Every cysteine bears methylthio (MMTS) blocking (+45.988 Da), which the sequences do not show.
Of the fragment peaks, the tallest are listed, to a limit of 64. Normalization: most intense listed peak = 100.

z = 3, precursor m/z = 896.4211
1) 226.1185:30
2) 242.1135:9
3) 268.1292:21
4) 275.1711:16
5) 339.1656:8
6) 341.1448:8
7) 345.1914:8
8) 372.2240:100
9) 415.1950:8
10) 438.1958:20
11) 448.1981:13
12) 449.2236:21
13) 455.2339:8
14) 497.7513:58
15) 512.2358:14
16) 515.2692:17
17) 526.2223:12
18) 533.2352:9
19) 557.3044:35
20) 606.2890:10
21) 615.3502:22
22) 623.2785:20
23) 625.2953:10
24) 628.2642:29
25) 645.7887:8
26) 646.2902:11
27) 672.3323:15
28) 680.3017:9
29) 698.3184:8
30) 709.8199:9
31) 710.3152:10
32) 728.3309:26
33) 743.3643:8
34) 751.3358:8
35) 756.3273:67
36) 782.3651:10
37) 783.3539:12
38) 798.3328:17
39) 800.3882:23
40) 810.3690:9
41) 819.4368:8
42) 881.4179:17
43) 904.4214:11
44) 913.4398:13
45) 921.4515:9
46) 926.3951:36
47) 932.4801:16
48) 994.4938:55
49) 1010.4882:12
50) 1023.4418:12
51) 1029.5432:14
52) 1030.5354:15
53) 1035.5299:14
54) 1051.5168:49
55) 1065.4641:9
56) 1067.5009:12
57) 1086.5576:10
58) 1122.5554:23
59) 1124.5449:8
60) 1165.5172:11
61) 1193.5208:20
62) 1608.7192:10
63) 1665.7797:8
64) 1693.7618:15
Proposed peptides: {"GAP[Oxidation]GDRGEP[Oxidation]GPP[Oxidation]GPAGFAGPPGADGQPGAK": "75%", "something unlisted": "25%"}
Observed mass: 2686.241 Da
Peak identities: [(226.12, "internal QP"), (242.11, "b3"), (268.13, "internal P[Oxidation]GP"), (275.17, "y3"), (339.17, "internal P[Oxidation]GPA"), (341.14, "internal PGAD"), (372.22, "y4"), (438.20, "internal P[Oxidation]GPP[Oxidation]G"), (449.22, "y10 2+"), (497.75, "y11 2+"), (526.22, "internal PGADGQ"), (557.30, "y6"), (628.26, "internal P[Oxidation]GDRGE"), (645.79, "b14 2+"), (646.29, "b14 2+ iso1"), (672.33, "y7"), (709.82, "b16 2+"), (710.32, "b16 2+ iso1"), (728.33, "a8"), (743.36, "y8"), (756.33, "b8"), (783.35, "b17 2+"), (800.39, "y9"), (926.40, "b10"), (994.49, "y11"), (1023.44, "b11"), (1051.52, "y12"), (1122.56, "y13"), (1165.52, "a13"), (1193.52, "b13"), (1693.76, "b19")]

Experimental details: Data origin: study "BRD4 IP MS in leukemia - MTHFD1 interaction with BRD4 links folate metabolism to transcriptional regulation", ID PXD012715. The sample material stems from Homo sapiens. Recorded for this sample: material: nuclear extract of leukemia cells; treatment: IgG control pull-down; extract: BRD4 immunopurification, on-bead digest. Enzymatic digestion was performed using trypsin. The spectra come from Q Exactive, and fragmentation was by HCD.